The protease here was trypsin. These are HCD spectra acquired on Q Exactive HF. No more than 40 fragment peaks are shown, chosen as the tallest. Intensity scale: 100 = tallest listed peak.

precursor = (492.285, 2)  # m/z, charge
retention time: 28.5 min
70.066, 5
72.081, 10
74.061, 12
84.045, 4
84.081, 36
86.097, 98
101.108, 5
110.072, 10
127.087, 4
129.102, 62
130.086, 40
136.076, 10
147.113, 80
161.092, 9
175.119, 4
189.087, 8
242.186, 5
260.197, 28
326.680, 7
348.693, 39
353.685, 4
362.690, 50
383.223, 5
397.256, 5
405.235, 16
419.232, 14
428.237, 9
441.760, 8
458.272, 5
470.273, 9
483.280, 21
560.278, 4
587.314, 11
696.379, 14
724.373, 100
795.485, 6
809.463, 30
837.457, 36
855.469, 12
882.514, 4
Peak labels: 147.113 is y1+ +K | 260.197 is y2+ +I | 397.256 is y3+ +H | 795.485 is y6+ +LRE | 882.514 is y7+ +S | 441.760 is y7++ | 189.087 is b2+ +TS | 458.272 is b4+ +LR | 587.314 is b5+ +E | 724.373 is b6+ +H | 362.690 is b6++ | 837.457 is b7+ +I | 419.232 is b7++ | 129.102 is y1-H2O+ | 130.086 is y1-NH3+ | 242.186 is y2-H2O+ | 353.685 is b6-H2O++ | 74.061 is a1+ | 161.092 is a2+ | 696.379 is a6+ | 809.463 is a7+ | 483.280 is precursor-H2O++ | 84.045 is imm(E-H2O) | 84.081 is imm(K-NH3) | 86.097 is imm(L/I) | 101.108 is imm(K) | 110.072 is imm(H)
Putative IDs: {"TSLREHIK": "99%"}
Elemental formula: C42H74N14O13; Monoisotopic mass: 982.5560 Da; Neutral mass: 982.555 Da